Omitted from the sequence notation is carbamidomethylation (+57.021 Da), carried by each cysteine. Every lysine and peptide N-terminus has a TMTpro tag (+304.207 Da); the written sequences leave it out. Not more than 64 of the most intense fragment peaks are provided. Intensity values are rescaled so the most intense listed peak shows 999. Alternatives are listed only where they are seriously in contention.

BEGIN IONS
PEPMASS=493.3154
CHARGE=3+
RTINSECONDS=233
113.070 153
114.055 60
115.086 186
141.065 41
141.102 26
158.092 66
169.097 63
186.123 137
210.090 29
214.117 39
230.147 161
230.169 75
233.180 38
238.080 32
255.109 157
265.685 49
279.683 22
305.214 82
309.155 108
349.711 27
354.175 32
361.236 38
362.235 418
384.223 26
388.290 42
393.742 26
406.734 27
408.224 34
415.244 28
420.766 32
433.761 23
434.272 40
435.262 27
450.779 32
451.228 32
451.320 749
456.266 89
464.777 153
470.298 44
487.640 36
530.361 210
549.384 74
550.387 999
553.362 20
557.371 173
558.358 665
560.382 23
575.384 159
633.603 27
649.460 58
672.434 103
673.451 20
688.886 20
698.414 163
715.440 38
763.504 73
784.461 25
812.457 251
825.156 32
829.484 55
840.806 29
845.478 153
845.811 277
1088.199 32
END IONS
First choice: GPVR(cit)NVVK
Estimated probability: 0.90
Mods: citrullination on R4 | Theoretical neutral mass: 1476.9273 Da | Mass error: -2.0 ppm | Intensity explained: 60% | Bond coverage: 6 of 7 | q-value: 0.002 | Source protein: Tropomodulin-2 (TMOD2, Q9NZR1) | Position in protein: 161-168 | Protein's organism: Homo sapiens | Measured neutral mass: 1476.924 Da | Order not fixed by the main ion series: P2-V3
Identified fragments: y1 (451.320), y2 (550.387), y3 (649.460), y4 (763.504), b1 (362.235), b3 (558.358), b4 (715.440), b5 (829.484), b5(2+) (415.244), b6(2+) (464.777), b4-17 (698.414), b4-17(2+) (349.711), b5-17 (812.457), b5-17(2+) (406.734), b6-17(2+) (456.266), a3 (530.361), parent-17(3+) (487.640), int. NV-28 (186.123), int. NV (214.117), cleaved tag (305.214)

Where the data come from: Sample origin: Homo sapiens. Conditions of this sample: run type: fraction series; material: spinal cord tissue; extract: high-pH reversed-phase peptide fraction; fraction: 06. The protein sample was treated with trypsin for digestion. Instrument = Orbitrap Astral; fragmentation = HCD.